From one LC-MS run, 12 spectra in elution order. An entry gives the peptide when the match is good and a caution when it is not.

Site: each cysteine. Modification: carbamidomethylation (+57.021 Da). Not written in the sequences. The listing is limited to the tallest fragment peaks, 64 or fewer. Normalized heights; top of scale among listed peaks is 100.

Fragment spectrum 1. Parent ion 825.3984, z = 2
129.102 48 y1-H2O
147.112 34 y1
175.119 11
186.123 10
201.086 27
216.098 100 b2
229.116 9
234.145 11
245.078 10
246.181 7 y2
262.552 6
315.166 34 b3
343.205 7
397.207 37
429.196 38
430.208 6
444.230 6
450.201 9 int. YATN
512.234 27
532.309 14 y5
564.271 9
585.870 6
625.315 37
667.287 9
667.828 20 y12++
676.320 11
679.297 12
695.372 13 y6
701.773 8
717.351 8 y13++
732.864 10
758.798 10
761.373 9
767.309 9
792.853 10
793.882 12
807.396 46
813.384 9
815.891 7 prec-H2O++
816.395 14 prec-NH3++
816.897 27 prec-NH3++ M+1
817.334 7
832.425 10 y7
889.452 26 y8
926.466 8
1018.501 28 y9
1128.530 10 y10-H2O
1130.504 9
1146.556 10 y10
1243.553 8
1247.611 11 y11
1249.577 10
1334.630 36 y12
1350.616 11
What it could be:
1. TNVSTQEGHYATNVK via the M+1 peak	99%

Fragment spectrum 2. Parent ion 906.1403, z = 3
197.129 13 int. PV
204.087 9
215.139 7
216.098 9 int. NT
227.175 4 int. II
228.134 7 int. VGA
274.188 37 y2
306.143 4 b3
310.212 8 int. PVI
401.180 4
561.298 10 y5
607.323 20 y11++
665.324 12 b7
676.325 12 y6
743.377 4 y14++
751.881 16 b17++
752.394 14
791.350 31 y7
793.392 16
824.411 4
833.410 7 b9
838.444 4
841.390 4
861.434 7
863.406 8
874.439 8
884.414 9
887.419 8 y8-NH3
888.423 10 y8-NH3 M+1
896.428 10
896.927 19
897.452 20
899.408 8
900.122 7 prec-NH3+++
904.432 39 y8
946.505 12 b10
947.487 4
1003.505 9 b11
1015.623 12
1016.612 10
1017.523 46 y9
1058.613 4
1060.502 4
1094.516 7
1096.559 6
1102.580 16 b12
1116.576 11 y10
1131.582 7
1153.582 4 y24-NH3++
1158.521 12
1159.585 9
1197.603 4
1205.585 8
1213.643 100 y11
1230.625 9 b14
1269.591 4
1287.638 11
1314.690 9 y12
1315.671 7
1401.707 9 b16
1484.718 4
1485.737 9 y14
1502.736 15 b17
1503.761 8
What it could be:
1. AAYSSGKPALGVGAGNTPVIIDDTADVR via the M+1 peak	99%

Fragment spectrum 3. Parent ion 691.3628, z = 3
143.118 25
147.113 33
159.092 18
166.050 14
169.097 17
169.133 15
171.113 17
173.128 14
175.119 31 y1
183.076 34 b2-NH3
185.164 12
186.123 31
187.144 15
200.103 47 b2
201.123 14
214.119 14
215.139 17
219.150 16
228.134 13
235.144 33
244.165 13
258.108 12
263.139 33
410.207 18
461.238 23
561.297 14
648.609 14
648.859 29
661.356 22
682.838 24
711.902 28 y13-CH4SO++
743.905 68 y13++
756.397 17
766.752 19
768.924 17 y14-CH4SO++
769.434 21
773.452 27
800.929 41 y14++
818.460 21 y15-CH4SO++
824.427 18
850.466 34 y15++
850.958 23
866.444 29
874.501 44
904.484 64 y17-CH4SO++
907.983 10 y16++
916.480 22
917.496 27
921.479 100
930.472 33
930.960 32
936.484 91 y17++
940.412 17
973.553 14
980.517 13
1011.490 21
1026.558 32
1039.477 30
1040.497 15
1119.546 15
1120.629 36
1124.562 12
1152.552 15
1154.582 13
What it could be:
1. AQGDVNPIGLVVSVDRM[Oxidation]ER via the M+1 peak	85%
2. AQGDVNP[Oxidation]IGLVVSVDRMER via the M+1 peak	5%
Too few site-determining ions to place the modification firmly.

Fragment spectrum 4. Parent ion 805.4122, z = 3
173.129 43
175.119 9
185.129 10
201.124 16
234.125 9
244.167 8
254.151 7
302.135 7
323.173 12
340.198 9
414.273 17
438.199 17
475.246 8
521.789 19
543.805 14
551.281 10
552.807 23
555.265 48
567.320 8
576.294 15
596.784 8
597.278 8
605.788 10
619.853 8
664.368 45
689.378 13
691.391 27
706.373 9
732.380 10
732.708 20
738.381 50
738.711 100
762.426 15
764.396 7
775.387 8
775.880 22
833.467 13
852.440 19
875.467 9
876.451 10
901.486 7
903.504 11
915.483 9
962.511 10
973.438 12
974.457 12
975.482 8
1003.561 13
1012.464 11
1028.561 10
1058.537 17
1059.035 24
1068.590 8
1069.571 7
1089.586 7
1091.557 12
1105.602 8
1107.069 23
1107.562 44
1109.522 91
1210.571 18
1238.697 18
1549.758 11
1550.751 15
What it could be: no confident match

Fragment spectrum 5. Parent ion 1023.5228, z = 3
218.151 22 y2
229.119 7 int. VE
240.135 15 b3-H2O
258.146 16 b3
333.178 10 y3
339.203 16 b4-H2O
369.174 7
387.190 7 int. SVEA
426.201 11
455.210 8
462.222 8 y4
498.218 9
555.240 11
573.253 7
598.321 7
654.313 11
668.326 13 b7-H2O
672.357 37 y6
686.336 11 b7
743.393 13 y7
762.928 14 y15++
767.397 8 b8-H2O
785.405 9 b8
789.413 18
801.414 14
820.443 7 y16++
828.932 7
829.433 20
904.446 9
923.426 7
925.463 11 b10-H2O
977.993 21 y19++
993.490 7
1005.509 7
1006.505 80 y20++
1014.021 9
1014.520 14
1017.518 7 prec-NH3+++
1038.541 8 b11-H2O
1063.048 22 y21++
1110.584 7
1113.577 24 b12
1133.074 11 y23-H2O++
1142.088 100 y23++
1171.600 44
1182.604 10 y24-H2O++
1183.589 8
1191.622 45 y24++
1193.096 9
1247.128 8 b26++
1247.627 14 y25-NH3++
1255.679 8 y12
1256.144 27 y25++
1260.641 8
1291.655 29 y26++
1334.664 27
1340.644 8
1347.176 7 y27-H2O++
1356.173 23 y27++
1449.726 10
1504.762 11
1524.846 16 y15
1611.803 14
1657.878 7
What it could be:
1. GISVEAEVGTIGGEEDGIVGRGELAPIEDAK via the M+1 peak	99%

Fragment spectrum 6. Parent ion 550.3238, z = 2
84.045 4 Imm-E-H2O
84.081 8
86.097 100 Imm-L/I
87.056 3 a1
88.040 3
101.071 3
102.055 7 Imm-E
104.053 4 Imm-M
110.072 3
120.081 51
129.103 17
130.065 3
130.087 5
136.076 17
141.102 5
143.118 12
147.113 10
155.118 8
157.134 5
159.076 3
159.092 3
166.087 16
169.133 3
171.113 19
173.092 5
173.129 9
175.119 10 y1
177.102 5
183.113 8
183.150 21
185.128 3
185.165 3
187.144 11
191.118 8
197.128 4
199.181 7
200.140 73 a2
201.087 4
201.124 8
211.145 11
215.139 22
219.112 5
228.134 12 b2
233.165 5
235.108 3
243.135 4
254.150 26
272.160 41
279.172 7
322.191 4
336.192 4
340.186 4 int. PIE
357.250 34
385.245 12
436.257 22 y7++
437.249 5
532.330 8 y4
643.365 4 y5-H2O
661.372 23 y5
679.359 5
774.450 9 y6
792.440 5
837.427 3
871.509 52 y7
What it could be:
1. NIPIEMLIR via the M+1 peak	99%

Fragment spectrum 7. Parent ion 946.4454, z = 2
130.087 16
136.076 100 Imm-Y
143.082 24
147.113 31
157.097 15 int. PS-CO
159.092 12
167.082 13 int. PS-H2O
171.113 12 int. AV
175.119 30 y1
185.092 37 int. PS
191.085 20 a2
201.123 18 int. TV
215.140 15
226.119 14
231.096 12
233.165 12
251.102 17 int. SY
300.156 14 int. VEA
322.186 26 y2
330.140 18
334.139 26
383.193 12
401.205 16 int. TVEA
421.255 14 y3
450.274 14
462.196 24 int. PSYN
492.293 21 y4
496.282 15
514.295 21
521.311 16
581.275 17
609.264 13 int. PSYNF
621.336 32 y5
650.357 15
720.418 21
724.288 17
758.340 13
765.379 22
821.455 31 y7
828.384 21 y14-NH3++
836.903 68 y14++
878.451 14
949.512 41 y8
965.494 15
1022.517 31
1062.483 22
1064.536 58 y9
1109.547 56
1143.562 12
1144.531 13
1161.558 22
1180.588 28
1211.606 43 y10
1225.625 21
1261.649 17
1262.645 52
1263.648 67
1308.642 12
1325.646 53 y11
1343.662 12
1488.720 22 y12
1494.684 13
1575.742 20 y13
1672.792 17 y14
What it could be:
1. SMPSYNFDQTVEAVFR via the M+1 peak	99%

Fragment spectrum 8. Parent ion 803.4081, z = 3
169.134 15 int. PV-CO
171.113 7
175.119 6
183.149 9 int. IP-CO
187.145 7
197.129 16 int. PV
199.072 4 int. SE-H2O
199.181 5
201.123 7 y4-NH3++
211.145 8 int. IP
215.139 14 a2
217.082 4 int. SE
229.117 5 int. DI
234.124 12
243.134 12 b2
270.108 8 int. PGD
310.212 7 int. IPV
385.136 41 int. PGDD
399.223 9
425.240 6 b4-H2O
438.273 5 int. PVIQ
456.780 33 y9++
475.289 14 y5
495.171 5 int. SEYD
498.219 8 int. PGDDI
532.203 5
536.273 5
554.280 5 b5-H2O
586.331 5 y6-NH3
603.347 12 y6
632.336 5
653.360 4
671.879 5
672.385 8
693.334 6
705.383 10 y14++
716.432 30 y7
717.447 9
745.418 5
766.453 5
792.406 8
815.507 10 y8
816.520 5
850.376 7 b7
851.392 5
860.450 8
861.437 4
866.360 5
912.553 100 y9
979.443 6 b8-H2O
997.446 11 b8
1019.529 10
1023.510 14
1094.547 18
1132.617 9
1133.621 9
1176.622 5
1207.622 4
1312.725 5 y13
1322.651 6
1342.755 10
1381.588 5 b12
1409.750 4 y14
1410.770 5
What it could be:
1. ELLSEYDFPGDDIPVIQGSALK via the M+2 peak	90%

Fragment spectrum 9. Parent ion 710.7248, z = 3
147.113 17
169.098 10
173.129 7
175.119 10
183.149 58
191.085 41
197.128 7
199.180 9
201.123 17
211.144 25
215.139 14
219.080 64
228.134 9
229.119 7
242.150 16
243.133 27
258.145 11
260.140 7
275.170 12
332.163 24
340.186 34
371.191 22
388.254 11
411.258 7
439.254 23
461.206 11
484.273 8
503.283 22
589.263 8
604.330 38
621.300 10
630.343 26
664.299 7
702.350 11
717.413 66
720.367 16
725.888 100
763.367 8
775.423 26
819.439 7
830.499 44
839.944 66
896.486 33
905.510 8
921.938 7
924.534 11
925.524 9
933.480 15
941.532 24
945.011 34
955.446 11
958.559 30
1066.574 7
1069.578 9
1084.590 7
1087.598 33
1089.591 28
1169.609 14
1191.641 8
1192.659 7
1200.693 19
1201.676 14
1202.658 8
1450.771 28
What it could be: no confident match

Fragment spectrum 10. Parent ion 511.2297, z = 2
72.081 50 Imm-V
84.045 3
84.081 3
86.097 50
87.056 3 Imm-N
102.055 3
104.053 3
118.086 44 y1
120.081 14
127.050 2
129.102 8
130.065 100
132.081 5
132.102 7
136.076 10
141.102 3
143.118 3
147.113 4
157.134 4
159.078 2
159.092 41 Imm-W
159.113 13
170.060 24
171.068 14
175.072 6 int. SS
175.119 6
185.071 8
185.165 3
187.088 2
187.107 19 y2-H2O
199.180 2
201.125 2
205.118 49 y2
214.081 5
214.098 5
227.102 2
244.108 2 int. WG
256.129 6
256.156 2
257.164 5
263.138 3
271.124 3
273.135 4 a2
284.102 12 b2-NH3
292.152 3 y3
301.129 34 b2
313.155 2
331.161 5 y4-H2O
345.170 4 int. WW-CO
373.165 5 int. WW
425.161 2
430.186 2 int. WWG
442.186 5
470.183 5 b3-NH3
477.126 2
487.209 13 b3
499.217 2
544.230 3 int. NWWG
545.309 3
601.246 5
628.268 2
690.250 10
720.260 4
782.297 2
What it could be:
1. WNWWGSSV	95%

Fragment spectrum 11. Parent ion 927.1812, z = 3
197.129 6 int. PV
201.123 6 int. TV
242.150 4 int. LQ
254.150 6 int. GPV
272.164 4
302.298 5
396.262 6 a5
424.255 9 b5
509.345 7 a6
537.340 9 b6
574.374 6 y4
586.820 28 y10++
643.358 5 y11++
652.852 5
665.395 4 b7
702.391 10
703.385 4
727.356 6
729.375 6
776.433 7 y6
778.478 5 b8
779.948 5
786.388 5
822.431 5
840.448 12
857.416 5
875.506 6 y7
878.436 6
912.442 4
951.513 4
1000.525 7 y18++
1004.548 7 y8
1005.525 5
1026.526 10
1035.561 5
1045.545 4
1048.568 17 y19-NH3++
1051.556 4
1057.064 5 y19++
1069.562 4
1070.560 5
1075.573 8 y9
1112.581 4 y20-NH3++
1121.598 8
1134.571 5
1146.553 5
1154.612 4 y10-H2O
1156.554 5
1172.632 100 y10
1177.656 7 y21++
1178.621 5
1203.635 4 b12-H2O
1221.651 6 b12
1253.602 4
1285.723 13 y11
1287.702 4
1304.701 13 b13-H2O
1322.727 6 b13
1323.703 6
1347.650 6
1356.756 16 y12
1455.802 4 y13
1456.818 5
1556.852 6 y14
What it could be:
1. GLGPVLQIAEGWTVALPAEVSDKLWK via the M+2 peak	99%

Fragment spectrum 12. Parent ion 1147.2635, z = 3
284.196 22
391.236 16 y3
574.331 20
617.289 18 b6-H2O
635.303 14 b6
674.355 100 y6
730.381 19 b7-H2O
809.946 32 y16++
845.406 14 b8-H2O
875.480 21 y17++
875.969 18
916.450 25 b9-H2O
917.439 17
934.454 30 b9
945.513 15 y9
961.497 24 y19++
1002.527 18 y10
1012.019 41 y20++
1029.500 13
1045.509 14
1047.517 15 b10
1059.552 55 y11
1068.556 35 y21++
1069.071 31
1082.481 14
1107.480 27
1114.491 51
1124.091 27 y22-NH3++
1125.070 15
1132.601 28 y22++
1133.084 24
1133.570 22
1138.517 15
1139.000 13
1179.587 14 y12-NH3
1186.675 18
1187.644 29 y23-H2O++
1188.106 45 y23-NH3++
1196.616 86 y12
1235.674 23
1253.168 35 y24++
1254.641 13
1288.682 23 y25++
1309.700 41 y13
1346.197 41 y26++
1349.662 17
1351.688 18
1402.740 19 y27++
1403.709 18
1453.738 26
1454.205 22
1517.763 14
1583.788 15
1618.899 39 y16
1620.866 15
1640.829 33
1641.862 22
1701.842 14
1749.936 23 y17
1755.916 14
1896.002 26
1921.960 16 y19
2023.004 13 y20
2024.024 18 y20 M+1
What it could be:
1. GLSFETLDAIQKLTGDMPLVLHGGTGIPADMIK via the M+1 peak	90%

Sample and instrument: The protease here was trypsin.